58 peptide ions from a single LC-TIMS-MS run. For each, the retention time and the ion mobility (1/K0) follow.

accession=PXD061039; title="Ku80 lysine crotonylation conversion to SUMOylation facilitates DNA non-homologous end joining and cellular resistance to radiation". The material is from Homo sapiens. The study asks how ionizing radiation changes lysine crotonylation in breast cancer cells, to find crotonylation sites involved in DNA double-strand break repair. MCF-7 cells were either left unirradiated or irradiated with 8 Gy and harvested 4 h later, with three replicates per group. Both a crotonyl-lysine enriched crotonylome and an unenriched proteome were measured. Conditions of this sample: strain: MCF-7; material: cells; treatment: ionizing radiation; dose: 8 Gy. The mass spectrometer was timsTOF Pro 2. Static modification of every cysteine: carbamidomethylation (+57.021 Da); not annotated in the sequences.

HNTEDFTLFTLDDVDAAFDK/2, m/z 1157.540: 77.3 min, 1/K0 1.278
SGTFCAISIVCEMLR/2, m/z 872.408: 81.8 min, 1/K0 1.097
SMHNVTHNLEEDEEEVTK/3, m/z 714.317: 19.2 min, 1/K0 0.878
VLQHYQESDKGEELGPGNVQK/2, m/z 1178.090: 11.2 min, 1/K0 1.263
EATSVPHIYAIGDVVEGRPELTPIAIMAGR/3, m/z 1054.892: 74.7 min, 1/K0 1.121
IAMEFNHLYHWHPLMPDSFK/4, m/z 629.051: 58.3 min, 1/K0 0.926
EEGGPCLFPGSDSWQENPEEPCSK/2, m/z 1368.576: 51.3 min, 1/K0 1.318
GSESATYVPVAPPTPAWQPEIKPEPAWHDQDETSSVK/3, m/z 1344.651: 56.0 min, 1/K0 1.138
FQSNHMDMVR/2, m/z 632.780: 9.3 min, 1/K0 0.944
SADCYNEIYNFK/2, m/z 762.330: 35.5 min, 1/K0 1.026
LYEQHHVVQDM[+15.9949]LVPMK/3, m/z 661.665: 22.4 min, 1/K0 0.898
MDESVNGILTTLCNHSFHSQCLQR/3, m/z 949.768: 56.9 min, 1/K0 1.088
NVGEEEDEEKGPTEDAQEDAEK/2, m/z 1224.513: 8.9 min, 1/K0 1.212
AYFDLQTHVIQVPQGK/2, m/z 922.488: 46.7 min, 1/K0 1.198
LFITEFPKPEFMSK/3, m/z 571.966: 62.2 min, 1/K0 0.912
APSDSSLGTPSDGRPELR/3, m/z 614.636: 16.0 min, 1/K0 0.886
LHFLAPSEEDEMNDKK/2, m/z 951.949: 21.6 min, 1/K0 1.143
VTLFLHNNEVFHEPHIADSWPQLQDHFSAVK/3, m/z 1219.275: 61.8 min, 1/K0 1.142
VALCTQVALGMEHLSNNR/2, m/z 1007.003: 44.8 min, 1/K0 1.249
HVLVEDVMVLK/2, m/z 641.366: 43.7 min, 1/K0 0.975
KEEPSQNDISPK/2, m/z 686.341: 5.4 min, 1/K0 0.973
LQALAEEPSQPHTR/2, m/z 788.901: 11.1 min, 1/K0 1.072
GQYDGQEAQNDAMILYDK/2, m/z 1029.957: 38.0 min, 1/K0 1.170
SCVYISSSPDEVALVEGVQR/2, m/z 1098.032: 53.3 min, 1/K0 1.218
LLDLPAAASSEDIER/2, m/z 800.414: 47.2 min, 1/K0 1.056
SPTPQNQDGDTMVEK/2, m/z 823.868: 8.3 min, 1/K0 1.043
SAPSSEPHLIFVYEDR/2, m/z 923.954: 41.7 min, 1/K0 1.127
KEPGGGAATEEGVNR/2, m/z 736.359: 3.7 min, 1/K0 0.966
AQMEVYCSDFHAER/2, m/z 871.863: 21.0 min, 1/K0 1.099
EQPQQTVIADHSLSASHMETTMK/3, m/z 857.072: 26.2 min, 1/K0 1.057
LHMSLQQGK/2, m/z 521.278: 7.7 min, 1/K0 0.864
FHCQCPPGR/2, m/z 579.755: 0.4 min, 1/K0 0.881
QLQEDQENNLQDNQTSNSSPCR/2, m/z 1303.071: 11.1 min, 1/K0 1.231
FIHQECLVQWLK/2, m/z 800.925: 49.7 min, 1/K0 1.119
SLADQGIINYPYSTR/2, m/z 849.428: 43.7 min, 1/K0 1.079
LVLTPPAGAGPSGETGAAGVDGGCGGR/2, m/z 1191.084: 37.4 min, 1/K0 1.256
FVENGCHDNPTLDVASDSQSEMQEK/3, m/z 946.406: 28.3 min, 1/K0 0.970
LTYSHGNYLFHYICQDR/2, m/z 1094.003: 37.9 min, 1/K0 1.229
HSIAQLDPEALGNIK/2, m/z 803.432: 39.7 min, 1/K0 1.074
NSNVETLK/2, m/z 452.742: 2.3 min, 1/K0 0.825
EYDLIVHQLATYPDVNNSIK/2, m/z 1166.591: 58.0 min, 1/K0 1.324
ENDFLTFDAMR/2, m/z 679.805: 56.0 min, 1/K0 0.970
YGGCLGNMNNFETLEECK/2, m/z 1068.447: 47.0 min, 1/K0 1.179
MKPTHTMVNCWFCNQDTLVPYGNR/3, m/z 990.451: 47.8 min, 1/K0 1.020
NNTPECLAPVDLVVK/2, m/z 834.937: 52.8 min, 1/K0 1.088
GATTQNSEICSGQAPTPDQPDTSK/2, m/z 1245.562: 14.9 min, 1/K0 1.225
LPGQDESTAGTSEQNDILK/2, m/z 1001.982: 27.4 min, 1/K0 1.147
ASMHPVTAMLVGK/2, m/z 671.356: 26.4 min, 1/K0 0.985
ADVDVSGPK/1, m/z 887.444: 6.8 min, 1/K0 1.094
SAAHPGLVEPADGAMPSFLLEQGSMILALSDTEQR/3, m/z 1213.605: 84.7 min, 1/K0 1.169
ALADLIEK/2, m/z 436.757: 31.5 min, 1/K0 0.802
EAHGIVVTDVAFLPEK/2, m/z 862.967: 50.8 min, 1/K0 1.108
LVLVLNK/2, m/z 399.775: 28.8 min, 1/K0 0.767
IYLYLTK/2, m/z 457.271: 34.5 min, 1/K0 0.825
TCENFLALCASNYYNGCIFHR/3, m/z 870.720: 63.8 min, 1/K0 1.050
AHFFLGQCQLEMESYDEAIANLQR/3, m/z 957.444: 70.7 min, 1/K0 1.036
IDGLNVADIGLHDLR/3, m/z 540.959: 56.7 min, 1/K0 0.855
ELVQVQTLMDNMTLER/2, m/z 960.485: 71.9 min, 1/K0 1.173